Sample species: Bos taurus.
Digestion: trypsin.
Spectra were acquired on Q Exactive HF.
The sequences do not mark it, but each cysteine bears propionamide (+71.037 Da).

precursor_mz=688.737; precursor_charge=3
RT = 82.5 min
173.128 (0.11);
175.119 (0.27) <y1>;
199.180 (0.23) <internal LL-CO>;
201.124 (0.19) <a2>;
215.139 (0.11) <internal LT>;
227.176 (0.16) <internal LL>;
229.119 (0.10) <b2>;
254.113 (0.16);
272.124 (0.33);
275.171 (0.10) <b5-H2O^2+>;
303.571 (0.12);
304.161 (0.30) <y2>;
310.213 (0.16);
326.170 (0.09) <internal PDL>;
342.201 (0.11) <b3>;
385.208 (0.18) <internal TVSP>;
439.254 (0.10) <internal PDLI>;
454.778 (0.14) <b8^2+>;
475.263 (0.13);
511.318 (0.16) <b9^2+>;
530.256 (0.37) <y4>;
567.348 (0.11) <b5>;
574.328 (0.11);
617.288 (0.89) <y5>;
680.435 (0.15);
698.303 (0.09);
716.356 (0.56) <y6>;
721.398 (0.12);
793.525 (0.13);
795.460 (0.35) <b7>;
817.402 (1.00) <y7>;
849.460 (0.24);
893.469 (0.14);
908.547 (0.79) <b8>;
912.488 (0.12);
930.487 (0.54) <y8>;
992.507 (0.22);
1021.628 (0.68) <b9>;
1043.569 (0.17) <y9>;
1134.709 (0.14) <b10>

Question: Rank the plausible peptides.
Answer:
1) DLLKPDLILLLTVSPEER	0.98